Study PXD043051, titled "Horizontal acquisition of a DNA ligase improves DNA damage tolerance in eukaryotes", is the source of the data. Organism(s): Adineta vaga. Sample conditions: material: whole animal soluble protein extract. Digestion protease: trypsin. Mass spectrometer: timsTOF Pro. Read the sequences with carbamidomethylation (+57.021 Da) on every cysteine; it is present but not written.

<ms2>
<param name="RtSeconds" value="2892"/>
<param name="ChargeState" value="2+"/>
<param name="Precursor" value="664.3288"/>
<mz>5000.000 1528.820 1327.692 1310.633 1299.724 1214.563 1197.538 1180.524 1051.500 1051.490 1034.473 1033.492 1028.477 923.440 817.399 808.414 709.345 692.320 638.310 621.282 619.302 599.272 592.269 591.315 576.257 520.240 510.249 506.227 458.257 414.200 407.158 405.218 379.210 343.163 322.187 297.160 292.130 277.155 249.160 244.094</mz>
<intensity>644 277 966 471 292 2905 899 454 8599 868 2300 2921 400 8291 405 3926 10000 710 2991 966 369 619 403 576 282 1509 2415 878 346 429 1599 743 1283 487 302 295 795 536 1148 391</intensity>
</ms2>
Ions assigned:
m/z 322.19: y2 +FR
m/z 379.21: y3 +G
m/z 510.25: y4 +M
m/z 638.31: y5 +Q
m/z 709.35: y6 +A
m/z 808.41: y7 +V
m/z 923.44: y8 +D
m/z 1051.50: y9 +Q
m/z 1214.56: y10 +Y
m/z 277.16: b2 +IY
m/z 405.22: b3 +Q
m/z 520.24: b4 +D
m/z 621.28: y5-NH3
m/z 692.32: y6-NH3
m/z 1033.49: y9-H2O
m/z 1034.47: y9-NH3
m/z 1197.54: y10-NH3
m/z 599.27: y10-NH3++
m/z 249.16: a2
m/z 244.09: int QD
m/z 292.13: int YQ
m/z 343.16: int QDV
m/z 407.16: int YQD
m/z 414.20: int QDVA
m/z 506.23: int YQDV
Best match: IYQDVAQMGFR
Estimated confidence: almost certain, 99%
Mods: none
Intensity explained: 89%
Bonds covered: 9 of 10
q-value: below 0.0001
Observed mass: 1326.643 Da
Order not shown by the fragments: F10-R11